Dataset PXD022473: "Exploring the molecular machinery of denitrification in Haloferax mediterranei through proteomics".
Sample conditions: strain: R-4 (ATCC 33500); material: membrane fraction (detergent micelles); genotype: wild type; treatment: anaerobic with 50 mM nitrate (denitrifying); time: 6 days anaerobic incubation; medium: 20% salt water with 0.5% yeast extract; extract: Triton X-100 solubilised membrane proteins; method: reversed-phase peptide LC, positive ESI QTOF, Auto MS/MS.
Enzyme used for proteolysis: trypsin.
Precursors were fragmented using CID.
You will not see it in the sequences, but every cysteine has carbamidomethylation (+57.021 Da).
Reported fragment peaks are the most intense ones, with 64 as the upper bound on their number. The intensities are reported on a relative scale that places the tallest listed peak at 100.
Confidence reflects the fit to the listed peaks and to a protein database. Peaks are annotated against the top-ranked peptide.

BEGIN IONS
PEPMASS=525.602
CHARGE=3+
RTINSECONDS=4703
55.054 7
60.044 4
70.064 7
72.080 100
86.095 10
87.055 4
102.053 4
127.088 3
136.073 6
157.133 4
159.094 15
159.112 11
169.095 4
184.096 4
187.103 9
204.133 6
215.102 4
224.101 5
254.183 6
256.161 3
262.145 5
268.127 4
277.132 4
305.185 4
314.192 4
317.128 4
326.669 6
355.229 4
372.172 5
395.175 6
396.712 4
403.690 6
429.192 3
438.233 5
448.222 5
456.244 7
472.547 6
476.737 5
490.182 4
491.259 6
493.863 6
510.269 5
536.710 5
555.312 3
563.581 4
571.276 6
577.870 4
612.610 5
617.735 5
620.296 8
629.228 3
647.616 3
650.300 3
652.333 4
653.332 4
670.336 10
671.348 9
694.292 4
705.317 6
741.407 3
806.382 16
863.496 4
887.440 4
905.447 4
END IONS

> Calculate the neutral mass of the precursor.
Neutral mass = 3 × (m/z − 1.00728) = 1573.784 Da.

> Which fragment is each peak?
70.064: Imm-P; 72.080: Imm-V; 159.094: Imm-W; 204.133: y2; 215.102: b2; 305.185: y3; 395.175: y6-NH3++; 403.690: y6++; 456.244: internal-PGTTV; 491.259: y4; 555.312: internal-PGTTVV; 571.276: b6; 620.296: y5; 652.333: b7-H2O; 670.336: b7; 806.382: y6; 887.440: y7-H2O; 905.447: y7

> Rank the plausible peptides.
VDPGTTVVWEWTGK
Reliability: 0.99